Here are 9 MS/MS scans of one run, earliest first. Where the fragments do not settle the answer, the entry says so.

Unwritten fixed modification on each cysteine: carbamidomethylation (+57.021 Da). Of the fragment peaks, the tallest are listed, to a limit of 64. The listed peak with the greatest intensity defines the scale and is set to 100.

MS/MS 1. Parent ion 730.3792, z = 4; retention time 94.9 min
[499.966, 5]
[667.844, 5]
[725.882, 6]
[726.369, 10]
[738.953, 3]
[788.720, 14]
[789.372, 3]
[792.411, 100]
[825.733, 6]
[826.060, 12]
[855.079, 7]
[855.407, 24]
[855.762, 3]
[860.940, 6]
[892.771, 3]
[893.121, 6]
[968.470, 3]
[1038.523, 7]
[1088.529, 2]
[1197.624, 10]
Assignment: KLLAQGMTGPEAHPLSRPSQVEGEAASR via the M+1 peak - 0.60
Peak annotations:
ion	m/z
b13++	667.844
precursor-NH3++++	725.882
y23+++	788.720
y15++	792.411
y25+++	855.079
y25+++ isotope	855.407
y16++	860.940
y26+++	892.771
y21++	1088.529
b12	1197.624

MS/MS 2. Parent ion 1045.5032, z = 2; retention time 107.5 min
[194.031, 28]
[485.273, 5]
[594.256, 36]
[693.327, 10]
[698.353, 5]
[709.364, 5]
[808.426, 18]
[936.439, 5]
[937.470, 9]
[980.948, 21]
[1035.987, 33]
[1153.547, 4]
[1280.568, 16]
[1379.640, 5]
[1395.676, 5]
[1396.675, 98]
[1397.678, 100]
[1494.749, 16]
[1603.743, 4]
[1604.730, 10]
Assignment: KGGEISHVESEIEVSCEAK via the M+2 peak - 0.90
Modified residues: only the fixed ones | Elemental formula: C86H142N24O34S | Theoretical neutral mass: 2086.9841 Da | Share of listed intensity explained: 84%
Peak annotations:
ion	m/z
b5	485.273
y5	594.256
y6	693.327
b7	709.364
b8	808.426
b9	937.470
precursor-NH3++	1035.987
b11	1153.547
y11	1280.568
y12	1379.640
b13	1395.676
b13 isotope	1396.675
b13 2nd isotope	1397.678
b14	1494.749
y14	1603.743

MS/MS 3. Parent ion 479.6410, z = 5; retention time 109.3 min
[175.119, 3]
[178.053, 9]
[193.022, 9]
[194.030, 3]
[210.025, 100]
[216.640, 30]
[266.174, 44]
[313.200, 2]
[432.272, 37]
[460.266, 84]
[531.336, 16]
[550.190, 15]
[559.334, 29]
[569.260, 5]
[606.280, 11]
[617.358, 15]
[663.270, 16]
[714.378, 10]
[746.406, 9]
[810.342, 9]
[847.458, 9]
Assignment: VRGFVQDDAHIFCTEDQVKK via the M+2 peak - 0.90
Modified residues: only the fixed ones | Elemental formula: C104H162N30O33S | Theoretical neutral mass: 2391.1641 Da | Share of listed intensity explained: 44%
Peak annotations:
ion	m/z
b3	313.200
a4	432.272
b4	460.266
a5	531.336
b5	559.334
y14+++	569.260
y5	617.358
y6	746.406
y7	847.458

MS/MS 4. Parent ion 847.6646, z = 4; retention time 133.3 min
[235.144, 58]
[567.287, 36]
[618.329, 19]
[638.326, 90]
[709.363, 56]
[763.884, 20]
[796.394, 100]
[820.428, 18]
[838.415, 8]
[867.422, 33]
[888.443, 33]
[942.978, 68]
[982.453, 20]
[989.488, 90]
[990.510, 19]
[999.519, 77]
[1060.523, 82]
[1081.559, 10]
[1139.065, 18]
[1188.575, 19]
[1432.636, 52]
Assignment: KRLFGEQPQADAGQLSTGIYDQDASAATYQR via the M+2 peak - 0.85
Modified residues: none | Elemental formula: C145H225N43O51 | Theoretical neutral mass: 3384.6335 Da | Share of listed intensity explained: 58%
Peak annotations:
ion	m/z
y4	567.287
y5	638.326
y6	709.363
b14++	763.884
y7	796.394
b15++	820.428
y8	867.422
b18++	942.978
y9	982.453
b19-H2O++	990.510
b19++	999.519

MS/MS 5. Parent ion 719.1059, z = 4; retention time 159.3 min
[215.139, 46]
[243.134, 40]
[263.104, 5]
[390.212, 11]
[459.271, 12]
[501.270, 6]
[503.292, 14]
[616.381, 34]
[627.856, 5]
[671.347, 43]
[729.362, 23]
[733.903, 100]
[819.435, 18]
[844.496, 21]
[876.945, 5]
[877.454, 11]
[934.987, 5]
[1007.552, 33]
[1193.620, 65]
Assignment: DLKDSAVFDEDGNPDLTAGLKPDGIGGR via the M+1 peak - 0.60
Peak annotations:
ion	m/z
y5	459.271
y13++	627.856
y7	671.347
y15++	733.903
y17++	819.435
y18++	876.945
y18++ isotope	877.454

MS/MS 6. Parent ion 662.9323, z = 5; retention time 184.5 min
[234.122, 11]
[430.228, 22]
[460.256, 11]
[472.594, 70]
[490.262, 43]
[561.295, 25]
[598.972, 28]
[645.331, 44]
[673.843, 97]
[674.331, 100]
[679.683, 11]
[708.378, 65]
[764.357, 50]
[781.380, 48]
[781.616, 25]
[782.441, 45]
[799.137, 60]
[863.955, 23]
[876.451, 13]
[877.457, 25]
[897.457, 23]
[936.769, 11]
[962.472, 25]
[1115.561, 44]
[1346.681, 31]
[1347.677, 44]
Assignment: SM(+15.99)VEWHGIPFFHVPVDPKDKAPAFAEVSR via the M+1 peak - 0.60
Peak annotations:
ion	m/z
y13+++	472.594
y4	490.262
y5	561.295
y28^5	645.331
y6	708.378
y16++	863.955
y8	876.451
y8 isotope	877.457

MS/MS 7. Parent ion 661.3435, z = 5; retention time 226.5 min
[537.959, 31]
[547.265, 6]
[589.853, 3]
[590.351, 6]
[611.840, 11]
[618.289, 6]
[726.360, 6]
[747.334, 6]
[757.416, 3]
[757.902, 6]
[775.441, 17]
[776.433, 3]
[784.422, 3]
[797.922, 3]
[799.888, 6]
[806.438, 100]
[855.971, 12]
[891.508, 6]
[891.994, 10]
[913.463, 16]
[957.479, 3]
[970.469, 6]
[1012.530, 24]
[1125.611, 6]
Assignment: AFLKDSIIEDSDWAVPFDQLNEALRRPR via the M+1 peak - 0.60
Peak annotations:
ion	m/z
y13+++	537.959
b7-H2O	757.416
y12++	757.902
b7	775.441
y13-NH3++	797.922
y13++	806.438
y14++	855.971
y15++	891.508

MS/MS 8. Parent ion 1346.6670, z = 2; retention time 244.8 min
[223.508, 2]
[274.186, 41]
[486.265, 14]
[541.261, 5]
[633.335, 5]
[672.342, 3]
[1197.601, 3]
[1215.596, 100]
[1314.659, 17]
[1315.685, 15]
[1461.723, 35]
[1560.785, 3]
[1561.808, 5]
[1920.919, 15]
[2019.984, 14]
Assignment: ASITGEIVMDNVFVPEENIFPDVR via the M+1 peak - 0.90
Modified residues: none | Elemental formula: C120H187N29O39S | Theoretical neutral mass: 2690.3262 Da | Share of listed intensity explained: 91%
Peak annotations:
ion	m/z
y2	274.186
y4	486.265
b6-H2O	541.261
y5	633.335
y10-H2O	1197.601
y10	1215.596
y11	1314.659
y12	1461.723
y13	1560.785
y16	1920.919
y17	2019.984

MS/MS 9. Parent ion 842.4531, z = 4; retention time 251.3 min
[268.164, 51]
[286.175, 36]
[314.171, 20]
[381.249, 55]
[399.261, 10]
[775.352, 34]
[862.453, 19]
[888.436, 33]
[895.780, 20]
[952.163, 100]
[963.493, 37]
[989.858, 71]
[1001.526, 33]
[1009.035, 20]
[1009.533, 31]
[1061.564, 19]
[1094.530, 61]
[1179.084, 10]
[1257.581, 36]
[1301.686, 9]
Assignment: ALTILGLSGALSHDPSAALYIDGKLIAAAEEER via the M+1 peak - 0.90
Modified residues: none | Elemental formula: C149H245N39O49 | Theoretical neutral mass: 3364.7878 Da | Share of listed intensity explained: 69%
Peak annotations:
ion	m/z
b3-H2O	268.164
b3	286.175
b4-H2O	381.249
b4	399.261
y7	775.352
y8	888.436
y28+++	952.163
y29+++	989.858
y9	1001.526
y19++	1009.035
y19++ isotope	1009.533
y12	1301.686

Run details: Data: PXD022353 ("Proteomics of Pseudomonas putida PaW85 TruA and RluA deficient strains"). Taxonomy: Pseudomonas putida KT2440. Recorded for this sample: strain: PaW85 (KT2440 isogenic); material: whole cells; genotype: rluA deletion; medium: M9 glucose + casamino acids; time: mid-log phase. The proteins had been digested by trypsin. Tandem mass spectra were obtained on LTQ Orbitrap XL.